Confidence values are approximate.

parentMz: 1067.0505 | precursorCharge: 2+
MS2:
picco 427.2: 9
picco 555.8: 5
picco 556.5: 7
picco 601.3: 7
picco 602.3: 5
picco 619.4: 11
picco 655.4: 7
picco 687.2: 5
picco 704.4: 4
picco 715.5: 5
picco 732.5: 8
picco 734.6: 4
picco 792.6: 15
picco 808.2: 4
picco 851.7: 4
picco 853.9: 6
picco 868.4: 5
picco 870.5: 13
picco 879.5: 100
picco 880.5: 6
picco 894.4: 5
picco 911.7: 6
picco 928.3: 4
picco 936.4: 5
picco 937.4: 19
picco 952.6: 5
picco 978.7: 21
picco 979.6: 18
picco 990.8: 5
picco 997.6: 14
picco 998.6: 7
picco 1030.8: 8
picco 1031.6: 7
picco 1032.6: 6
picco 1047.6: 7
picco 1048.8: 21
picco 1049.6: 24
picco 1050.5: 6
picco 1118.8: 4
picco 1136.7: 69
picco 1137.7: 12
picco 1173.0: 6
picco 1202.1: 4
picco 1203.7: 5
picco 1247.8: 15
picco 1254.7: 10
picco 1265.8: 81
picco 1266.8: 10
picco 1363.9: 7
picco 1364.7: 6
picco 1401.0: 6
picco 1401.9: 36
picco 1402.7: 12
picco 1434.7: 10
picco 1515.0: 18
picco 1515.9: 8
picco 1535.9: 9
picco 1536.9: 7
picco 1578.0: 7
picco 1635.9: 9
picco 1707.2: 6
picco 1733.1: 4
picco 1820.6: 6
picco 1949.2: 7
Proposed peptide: FIDNELK(+8)EASVSHVEIER(+10), probability 99%
PTMs: a heavy SILAC label on K7 and a heavy SILAC label on R18 | Precursor mass error: -0.2 ppm | Matched intensity: 70% | From protein: Small ribosomal subunit protein uS3 (rpsC, A6QJ86) | Precursor neutral mass: 2132.086 Da | Residues whose order the peaks leave open: F1-I2, D3-E5, A9-S10, I16-E17
Peak annotations:
y3: 427.2
y4: 556.5
b5-18: 601.3
b5: 619.4
y5: 655.4
a6: 704.4
b6-17: 715.5
b6: 732.5
y6: 792.6
b7: 868.4
y15-18(2+): 870.5
y7: 879.5
y7 iso1: 880.5
y16(2+): 937.4
y8: 978.7
b8: 997.6
b8 iso1: 998.6
y9-18: 1047.6
y10-18: 1118.8
y10: 1136.7
y10 iso1: 1137.7
y11-18: 1247.8
b11: 1254.7
y11: 1265.8
y11 iso1: 1266.8
y12: 1401.9
y12 iso1: 1402.7
y13: 1515.0
y13 iso1: 1515.9
b14: 1578.0
b17: 1949.2

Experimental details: The sample originates from Staphylococcus aureus subsp. aureus str. Newman. Experimental condition: strain: Newman; material: cells; medium: chemically defined medium without methionine; treatment: methionine addition after methionine deprivation; dose: 10 mM methionine. The proteins underwent trypsin digestion. Fragment masses are of low resolution, good to about 0.5 m/z.